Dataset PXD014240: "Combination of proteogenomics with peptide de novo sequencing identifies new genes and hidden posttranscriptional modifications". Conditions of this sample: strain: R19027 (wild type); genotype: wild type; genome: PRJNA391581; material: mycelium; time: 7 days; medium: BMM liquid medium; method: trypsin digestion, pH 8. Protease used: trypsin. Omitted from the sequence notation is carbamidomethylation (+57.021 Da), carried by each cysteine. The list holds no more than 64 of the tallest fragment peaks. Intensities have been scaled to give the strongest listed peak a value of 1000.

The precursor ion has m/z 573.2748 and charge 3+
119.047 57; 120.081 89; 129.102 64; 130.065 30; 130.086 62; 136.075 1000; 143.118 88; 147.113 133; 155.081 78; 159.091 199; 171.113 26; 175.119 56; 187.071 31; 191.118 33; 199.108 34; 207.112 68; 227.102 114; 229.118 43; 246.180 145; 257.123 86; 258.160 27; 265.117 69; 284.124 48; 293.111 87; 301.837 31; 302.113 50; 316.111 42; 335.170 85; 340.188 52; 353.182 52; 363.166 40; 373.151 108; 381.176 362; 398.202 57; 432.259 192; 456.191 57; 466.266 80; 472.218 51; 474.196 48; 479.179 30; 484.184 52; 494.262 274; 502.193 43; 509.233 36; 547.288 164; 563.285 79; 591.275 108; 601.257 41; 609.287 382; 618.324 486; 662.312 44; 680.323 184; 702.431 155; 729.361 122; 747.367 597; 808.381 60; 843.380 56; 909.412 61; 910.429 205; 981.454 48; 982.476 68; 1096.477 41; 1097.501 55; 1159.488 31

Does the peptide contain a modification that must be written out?
The answer is no.

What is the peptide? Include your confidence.
GAPGPEIDAYEADWVK (confident)

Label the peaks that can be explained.
129.102 = y1-H2O; 130.086 = y1-NH3; 136.075 = immonium Y; 147.113 = y1; 155.081 = int(PG); 159.091 = immonium W; 187.071 = int(DA); 199.108 = int(PE-CO); 227.102 = int(PE); 229.118 = int(ID); 246.180 = y2; 265.117 = int(YE-CO); 284.124 = int(GPE); 293.111 = int(YE); 302.113 = int(DW); 316.111 = int(EAD); 340.188 = int(PEI); 373.151 = int(ADW); 381.176 = int(PGPE); 432.259 = y3; 472.218 = int(ADWV); 479.179 = int(DAYE); 494.262 = int(PGPEI); 502.193 = int(EADW); 509.233 = b6; 547.288 = y4; 609.287 = int(PGPEID); 618.324 = y5; 729.361 = y6-H2O; 747.367 = y6; 808.381 = b9; 910.429 = y7; 981.454 = y8

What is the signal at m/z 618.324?
The identity of the m/z 618.324 peak is y5: the last 5 residues (ADWVK), charge 1+.